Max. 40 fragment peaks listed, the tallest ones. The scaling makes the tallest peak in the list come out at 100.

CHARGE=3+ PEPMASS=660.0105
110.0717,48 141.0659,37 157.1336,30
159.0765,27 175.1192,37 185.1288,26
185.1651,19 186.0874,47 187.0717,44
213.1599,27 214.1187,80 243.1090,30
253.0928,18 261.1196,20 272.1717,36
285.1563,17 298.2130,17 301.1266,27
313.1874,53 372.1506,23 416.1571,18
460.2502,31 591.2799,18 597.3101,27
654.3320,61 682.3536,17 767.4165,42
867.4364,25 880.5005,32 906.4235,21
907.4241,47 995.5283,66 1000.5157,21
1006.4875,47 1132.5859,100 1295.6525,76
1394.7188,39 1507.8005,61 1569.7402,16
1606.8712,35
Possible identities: {"ADGQVLVYHDIIGHGVER": "confident"}
Mods: none; Chemical formula: C87H136N26O27; Mass error: +1.4 ppm; Share of listed intensity explained: 62%; Source protein: 3-methyl-2-oxobutanoate hydroxymethyltransferase (panB, P52996); Location: 208-225; Stretches of unproven order: A1-D2, G3-Q4, G15-E17
Annotated peaks:
110.0717,48[imm H] 141.0659,37[unknown] 157.1336,30[unknown]
159.0765,27[a2] 175.1192,37[y1] 185.1288,26[unknown]
185.1651,19[internal-VL-CO] 186.0874,47[internal-GQ] 187.0717,44[b2]
213.1599,27[internal-VL] 214.1187,80[unknown] 243.1090,30[unknown]
253.0928,18[internal-HD] 261.1196,20[unknown] 272.1717,36[unknown]
285.1563,17[internal-GQV] 298.2130,17[unknown] 301.1266,27[unknown]
313.1874,53[unknown] 372.1506,23[b4] 416.1571,18[internal-YHD]
460.2502,31[y4] 591.2799,18[unknown] 597.3101,27[y5]
654.3320,61[y6] 682.3536,17[b13-H2O++] 767.4165,42[y7]
867.4364,25[unknown] 880.5005,32[y8] 906.4235,21[unknown]
907.4241,47[unknown] 995.5283,66[y9] 1000.5157,21[unknown]
1006.4875,47[unknown] 1132.5859,100[y10] 1295.6525,76[y11]
1394.7188,39[y12] 1507.8005,61[y13] 1569.7402,16[unknown]
1606.8712,35[y14]

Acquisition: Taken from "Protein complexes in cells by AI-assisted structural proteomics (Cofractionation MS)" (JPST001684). The sample was prepared from Bacillus subtilis subsp. subtilis str. 168. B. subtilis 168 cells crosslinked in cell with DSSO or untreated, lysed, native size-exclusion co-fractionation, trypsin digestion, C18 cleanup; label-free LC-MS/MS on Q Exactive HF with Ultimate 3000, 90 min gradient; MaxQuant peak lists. Sample conditions: strain: 168. Proteins were proteolysed with trypsin.